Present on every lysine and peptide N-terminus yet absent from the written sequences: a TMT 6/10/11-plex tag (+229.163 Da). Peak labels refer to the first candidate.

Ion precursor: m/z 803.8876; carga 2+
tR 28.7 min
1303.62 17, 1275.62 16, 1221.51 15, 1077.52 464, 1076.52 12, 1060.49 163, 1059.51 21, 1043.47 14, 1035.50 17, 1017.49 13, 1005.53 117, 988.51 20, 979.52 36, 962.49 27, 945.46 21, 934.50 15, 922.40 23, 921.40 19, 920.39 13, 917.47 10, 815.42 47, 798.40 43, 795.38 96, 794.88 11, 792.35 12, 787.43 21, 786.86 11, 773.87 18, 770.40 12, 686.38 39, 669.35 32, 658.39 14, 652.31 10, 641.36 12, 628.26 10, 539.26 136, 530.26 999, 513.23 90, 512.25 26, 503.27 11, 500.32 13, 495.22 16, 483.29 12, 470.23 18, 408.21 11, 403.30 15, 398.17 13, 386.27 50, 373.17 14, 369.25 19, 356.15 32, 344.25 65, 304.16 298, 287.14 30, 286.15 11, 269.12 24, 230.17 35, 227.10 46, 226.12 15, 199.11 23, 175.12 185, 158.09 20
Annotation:
175.12	y1 +R
304.16	y2 +E
530.26	y4 +PE
792.35	y6 +FD
921.40	y7 +E
1221.51	y10 +NGE
386.27	b1 +R
500.32	b2 +N
686.38	b4 +GE
815.42	b5 +E
408.21	b5 2+
962.49	b6 +F
1077.52	b7 +D
539.26	b7 2+
1303.62	b9 +PE
652.31	b9 2+
158.09	y1-NH3
286.15	y2-H2O
287.14	y2-NH3
512.25	y4-H2O
513.23	y4-NH3
628.26	y5-NH3
483.29	b2-NH3
669.35	b4-NH3
798.40	b5-NH3
945.46	b6-NH3
1059.51	b7-H2O
1060.49	b7-NH3
658.39	a4
787.43	a5
934.50	a6
1275.62	a9
794.88	p-H2O 2+
795.38	p-NH3 2+
199.11	internal PE-CO
227.10	internal PE
356.15	internal PEE
230.17	whole tag
Call: RNGEEFDPEER 99%
Molecular formula: C64[13C]4H104N19[15N]O25; Calculated monoisotopic mass: 1605.7586 Da; Backbone bonds with an ion: 8 of 10; Protein: Protein Obscurin (Obsc, A8DYP0); Location: 1243-1253; Species: Drosophila melanogaster; Measured neutral mass: 1605.761 Da

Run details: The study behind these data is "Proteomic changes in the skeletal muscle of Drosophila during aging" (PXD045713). The sample comes from Drosophila melanogaster. The sample: run type: fraction series; strain: w1118; material: thorax (skeletal muscle), male; mixed conditions: age 1 week and 8 weeks; fraction: 13. Digestion was done with trypsin. For these measurements the instrument was Orbitrap Fusion and fragmentation was done by HCD.